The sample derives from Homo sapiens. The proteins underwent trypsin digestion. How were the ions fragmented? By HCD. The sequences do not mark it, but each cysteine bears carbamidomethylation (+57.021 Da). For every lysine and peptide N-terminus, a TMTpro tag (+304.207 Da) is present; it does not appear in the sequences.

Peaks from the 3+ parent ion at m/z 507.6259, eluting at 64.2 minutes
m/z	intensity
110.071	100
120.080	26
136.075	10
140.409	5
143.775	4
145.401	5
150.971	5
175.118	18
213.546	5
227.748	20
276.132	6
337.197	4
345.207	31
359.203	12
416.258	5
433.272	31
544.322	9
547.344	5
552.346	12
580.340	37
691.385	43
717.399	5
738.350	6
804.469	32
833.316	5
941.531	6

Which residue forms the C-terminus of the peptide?
R (arginine).

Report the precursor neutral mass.
1519.856 Da, where the mass equals 3 times (m/z − 1.00728).

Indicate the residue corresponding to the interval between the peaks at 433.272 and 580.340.
The spacing comes out at 147.068. That corresponds to phenylalanine (F), residue mass 147.068.

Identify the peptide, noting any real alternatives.
  QFHLFQLQR (confidence 0.99)

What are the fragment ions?
- 110.071: immonium H
- 120.080: immonium F
- 175.118: y1
- 276.132: internal FQ
- 359.203: b3++
- 416.258: y3
- 433.272: b1
- 544.322: y4
- 552.346: a2
- 580.340: b2
- 691.385: y5
- 717.399: b3
- 804.469: y6
- 941.531: y7

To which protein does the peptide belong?
Cullin-9 (CUL9, Q8IWT3), residues 1646 to 1654.

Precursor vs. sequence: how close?
Using the theoretical m/z of 507.6268, one obtains an error of -1.7 ppm.

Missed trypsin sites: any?
Missed cleavages: none.

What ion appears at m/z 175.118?
The m/z 175.118 peak is y1, meaning the last residue (R), charge 1+.